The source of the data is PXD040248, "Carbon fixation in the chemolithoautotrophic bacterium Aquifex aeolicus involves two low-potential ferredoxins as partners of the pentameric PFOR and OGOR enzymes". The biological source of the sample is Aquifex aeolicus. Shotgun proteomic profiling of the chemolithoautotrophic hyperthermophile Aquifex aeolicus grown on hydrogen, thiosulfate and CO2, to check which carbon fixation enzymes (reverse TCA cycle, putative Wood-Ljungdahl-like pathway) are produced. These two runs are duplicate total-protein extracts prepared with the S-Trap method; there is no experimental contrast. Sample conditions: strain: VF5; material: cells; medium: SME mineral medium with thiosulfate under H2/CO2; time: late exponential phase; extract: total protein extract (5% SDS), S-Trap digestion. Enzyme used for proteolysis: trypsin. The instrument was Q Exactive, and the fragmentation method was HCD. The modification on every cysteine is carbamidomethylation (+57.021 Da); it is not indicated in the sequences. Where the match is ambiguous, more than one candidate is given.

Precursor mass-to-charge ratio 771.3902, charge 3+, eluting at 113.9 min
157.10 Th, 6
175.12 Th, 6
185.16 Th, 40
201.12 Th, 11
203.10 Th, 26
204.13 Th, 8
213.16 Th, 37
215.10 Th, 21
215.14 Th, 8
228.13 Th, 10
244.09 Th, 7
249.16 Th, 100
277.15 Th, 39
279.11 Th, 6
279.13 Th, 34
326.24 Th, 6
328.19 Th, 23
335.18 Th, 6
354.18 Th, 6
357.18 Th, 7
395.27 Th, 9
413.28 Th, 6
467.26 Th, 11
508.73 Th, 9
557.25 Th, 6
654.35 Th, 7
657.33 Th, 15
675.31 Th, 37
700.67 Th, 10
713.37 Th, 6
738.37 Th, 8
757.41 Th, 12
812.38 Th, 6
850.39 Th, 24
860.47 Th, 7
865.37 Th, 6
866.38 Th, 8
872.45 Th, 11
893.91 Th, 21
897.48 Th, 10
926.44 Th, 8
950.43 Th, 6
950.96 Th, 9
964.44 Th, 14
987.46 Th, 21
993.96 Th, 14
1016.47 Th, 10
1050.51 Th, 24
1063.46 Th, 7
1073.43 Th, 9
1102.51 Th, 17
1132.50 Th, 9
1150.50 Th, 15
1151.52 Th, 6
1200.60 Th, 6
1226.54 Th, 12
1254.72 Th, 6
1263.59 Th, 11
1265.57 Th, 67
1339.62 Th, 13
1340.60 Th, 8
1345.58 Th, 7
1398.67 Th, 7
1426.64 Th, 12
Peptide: VILSISPEKDVDGFHPENMGK
Confidence in the match: 0.99
Lower-ranked matches: none
Modified residues: none
Calculated mass: 2311.1518 Da
Precursor error: -1.3 ppm
Share of listed intensity explained: 30%
Cleavages seen: 12 of 20
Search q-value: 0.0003
Protein: Bifunctional protein FolD (folD, O67736)
Protein positions: 109-129
Species: Aquifex aeolicus
Residues whose order the peaks leave open: P7-K9, D10-D12, G13-F14, P16-N18, G20-K21
Peaks accounted for: 204.13 y2, 335.18 y3, 675.31 y6, 812.38 y7, 1016.47 y9, 508.73 y9++, 1345.58 y12, 850.39 y15++, 893.91 y16++, 993.96 y18++, 1050.51 y19++, 700.67 y19+++, 738.37 y20+++, 213.16 b2, 326.24 b3, 413.28 b4, 557.25 y10-H2O++, 395.27 b4-H2O, 185.16 a2